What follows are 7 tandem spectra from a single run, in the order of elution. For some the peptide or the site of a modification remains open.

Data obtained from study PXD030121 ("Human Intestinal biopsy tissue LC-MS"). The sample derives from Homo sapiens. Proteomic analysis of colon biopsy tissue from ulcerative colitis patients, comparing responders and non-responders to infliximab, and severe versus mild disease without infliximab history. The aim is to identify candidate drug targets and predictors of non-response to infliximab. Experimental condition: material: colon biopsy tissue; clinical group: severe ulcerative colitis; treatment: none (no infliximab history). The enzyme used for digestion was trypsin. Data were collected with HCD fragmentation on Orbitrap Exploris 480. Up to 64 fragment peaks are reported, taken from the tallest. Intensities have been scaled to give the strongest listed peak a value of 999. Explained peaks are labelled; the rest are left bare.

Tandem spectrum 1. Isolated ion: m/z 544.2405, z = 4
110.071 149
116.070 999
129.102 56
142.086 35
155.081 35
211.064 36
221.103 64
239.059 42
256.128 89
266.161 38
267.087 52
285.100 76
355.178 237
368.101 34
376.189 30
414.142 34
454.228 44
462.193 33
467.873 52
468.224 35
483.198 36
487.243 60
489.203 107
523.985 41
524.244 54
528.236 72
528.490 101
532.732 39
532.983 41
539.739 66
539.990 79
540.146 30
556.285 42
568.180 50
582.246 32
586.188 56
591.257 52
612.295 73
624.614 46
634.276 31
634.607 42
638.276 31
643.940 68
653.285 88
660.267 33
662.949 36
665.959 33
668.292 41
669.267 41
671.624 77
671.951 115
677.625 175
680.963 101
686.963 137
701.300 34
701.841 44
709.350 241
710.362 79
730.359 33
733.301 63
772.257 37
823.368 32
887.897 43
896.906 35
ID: no peptide assigned

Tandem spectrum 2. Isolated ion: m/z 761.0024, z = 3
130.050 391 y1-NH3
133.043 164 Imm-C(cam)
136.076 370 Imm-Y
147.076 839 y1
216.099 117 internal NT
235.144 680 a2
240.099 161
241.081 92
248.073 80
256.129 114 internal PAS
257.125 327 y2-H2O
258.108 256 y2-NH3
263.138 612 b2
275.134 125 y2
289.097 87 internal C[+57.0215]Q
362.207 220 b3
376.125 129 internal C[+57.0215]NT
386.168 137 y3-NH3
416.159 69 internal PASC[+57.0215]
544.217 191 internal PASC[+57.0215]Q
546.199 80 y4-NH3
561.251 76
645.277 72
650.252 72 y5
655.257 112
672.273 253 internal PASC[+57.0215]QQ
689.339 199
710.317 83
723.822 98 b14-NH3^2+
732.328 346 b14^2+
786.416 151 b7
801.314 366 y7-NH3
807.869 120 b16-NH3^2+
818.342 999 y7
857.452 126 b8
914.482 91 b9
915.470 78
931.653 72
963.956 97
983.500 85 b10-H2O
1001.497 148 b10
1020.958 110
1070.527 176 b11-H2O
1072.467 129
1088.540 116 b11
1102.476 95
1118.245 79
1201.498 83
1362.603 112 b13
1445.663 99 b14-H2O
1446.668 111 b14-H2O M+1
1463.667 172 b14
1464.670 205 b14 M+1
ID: YVVVSHTAGSSC[+57.0215]NTPASC[+57.0215]QQQ, 99%

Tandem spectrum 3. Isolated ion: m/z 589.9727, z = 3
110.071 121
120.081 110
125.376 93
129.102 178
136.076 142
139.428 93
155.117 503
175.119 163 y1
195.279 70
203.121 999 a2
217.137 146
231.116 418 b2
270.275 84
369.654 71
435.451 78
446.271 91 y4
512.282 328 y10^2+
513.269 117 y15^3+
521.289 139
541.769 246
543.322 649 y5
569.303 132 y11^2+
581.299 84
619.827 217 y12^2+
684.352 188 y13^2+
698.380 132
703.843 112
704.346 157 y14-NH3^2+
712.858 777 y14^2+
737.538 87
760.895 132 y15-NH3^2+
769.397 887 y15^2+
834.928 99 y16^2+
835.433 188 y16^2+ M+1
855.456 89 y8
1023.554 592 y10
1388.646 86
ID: VMLGETNPAD[-18.0106]SKPGTIR, 50%; else VMLGETNPADS[-18.0106]KPGTIR, 40%
Positional isomers that this scan does not fully resolve.

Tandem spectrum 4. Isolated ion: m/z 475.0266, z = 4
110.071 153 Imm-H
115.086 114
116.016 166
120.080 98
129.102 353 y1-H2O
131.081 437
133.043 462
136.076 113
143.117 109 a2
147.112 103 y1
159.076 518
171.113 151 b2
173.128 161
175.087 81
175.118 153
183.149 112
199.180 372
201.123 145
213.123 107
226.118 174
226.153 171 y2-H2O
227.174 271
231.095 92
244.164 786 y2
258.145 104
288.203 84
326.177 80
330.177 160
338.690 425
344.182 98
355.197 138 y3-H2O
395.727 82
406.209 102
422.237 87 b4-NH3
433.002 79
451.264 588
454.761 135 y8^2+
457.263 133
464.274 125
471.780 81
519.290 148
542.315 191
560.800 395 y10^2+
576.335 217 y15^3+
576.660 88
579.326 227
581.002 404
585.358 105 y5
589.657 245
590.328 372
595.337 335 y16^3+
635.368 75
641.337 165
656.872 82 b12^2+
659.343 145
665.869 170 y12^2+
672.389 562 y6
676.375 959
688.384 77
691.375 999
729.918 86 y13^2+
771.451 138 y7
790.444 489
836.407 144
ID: IGPK[+43.0058]KPLPDHVSIVEPK, 60%; else IGPKK[+43.0058]PLPDHVSIVEPK, 25%
Positional isomers that this scan does not fully resolve.

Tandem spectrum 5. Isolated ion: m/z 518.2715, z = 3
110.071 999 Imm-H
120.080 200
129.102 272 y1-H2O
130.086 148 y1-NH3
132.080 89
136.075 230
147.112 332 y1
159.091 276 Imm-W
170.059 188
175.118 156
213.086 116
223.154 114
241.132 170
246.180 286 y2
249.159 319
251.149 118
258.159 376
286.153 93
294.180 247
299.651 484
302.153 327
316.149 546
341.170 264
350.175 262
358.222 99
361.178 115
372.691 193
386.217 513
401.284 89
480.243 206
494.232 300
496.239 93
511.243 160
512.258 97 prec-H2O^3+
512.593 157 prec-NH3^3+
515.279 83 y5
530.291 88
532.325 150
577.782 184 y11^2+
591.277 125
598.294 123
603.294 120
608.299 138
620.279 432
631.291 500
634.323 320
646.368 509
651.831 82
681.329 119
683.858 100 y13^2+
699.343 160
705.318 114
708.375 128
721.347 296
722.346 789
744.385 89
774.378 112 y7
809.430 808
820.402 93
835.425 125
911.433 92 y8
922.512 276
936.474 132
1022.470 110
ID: WIVTAAHC[+57.0215]VET[-18.0106]GVK, 45%; else WIVTAAHC[+57.0215]VE[-18.0106]TGVK, 20%
Positional isomers that this scan does not fully resolve.

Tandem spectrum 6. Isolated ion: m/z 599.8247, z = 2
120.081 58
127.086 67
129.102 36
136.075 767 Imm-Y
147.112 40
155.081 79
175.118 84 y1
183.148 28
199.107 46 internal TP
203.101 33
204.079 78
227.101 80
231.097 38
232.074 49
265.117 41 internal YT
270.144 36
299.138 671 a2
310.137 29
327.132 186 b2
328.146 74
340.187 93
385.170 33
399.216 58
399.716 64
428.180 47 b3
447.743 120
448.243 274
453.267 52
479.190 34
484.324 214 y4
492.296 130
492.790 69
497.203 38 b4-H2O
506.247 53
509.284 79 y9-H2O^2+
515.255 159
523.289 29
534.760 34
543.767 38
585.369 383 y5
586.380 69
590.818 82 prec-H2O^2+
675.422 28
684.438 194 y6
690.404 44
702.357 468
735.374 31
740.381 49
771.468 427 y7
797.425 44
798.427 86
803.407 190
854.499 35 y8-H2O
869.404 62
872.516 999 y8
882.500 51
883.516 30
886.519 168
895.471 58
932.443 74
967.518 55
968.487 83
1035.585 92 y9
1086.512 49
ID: YYTSVTPVLR, 99%

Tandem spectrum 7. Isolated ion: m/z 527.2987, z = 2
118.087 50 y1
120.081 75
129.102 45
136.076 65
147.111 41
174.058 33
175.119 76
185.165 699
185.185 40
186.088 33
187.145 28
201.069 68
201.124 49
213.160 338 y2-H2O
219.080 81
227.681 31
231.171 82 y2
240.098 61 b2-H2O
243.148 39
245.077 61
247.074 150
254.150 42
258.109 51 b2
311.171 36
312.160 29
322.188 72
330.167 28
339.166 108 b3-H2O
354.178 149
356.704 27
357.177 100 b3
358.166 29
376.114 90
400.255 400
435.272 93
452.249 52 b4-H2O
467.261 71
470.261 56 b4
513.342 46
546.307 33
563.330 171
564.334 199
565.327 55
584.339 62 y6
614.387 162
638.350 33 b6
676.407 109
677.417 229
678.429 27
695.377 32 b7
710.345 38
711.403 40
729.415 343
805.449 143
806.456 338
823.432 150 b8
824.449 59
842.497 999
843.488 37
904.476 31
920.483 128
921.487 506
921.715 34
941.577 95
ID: EQVLPAGQIV, 90%